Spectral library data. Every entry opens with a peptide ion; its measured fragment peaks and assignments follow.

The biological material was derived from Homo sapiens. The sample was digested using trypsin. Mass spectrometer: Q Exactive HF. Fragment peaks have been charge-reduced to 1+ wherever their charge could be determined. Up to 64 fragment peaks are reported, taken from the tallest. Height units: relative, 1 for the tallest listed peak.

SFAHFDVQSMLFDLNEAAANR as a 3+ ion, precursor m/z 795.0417
mz: 147.112, int: 0.094
mz: 148.447, int: 0.052
mz: 169.098, int: 0.058
mz: 171.113, int: 0.061
mz: 175.119, int: 0.275 <y1>
mz: 183.149, int: 0.113
mz: 185.094, int: 0.061
mz: 201.123, int: 0.168 <internal-DL-CO>
mz: 209.104, int: 0.068 <internal-AH>
mz: 212.104, int: 0.104
mz: 217.136, int: 0.082
mz: 228.136, int: 0.081
mz: 229.118, int: 0.066 <internal-DL>
mz: 233.164, int: 0.117 <internal-LF-CO>
mz: 243.135, int: 0.068
mz: 244.094, int: 0.064
mz: 255.107, int: 0.082
mz: 261.161, int: 0.076 <internal-LF>
mz: 263.102, int: 0.163 <internal-FD>
mz: 263.136, int: 0.071
mz: 289.163, int: 0.108 <y2>
mz: 294.180, int: 0.117
mz: 304.505, int: 0.202
mz: 315.130, int: 0.068 <internal-NEA>
mz: 360.199, int: 0.190 <y3>
mz: 376.186, int: 0.152 <internal-LFD>
mz: 431.234, int: 0.288 <y4>
mz: 443.201, int: 0.170 <b4>
mz: 485.722, int: 0.085
mz: 496.242, int: 0.070
mz: 502.274, int: 0.610 <y5>
mz: 510.223, int: 0.140 <b9++>
mz: 533.389, int: 0.069
mz: 562.268, int: 0.086
mz: 590.271, int: 0.195 <b5>
mz: 627.288, int: 0.076
mz: 631.313, int: 0.406 <y6>
mz: 705.297, int: 0.386 <b6>
mz: 723.196, int: 0.125
mz: 745.356, int: 0.718 <y7>
mz: 804.366, int: 0.520 <b7>
mz: 841.421, int: 0.080 <y8-NH3>
mz: 858.437, int: 0.586 <y8>
mz: 932.417, int: 0.204 <b8>
mz: 933.433, int: 0.146
mz: 956.446, int: 0.182 <y9-NH3>
mz: 973.466, int: 0.780 <y9>
mz: 1001.445, int: 1.000 <b9-H2O>
mz: 1019.451, int: 0.427 <b9>
mz: 1103.500, int: 0.087 <y10-NH3>
mz: 1120.536, int: 0.556 <y10>
mz: 1121.521, int: 0.353
mz: 1132.480, int: 0.334 <b10-H2O>
mz: 1150.483, int: 0.180 <b10>
mz: 1151.521, int: 0.147
mz: 1233.603, int: 0.123 <y11>
mz: 1263.577, int: 0.176 <b11>
mz: 1636.667, int: 0.074
How sure: almost certain, 99%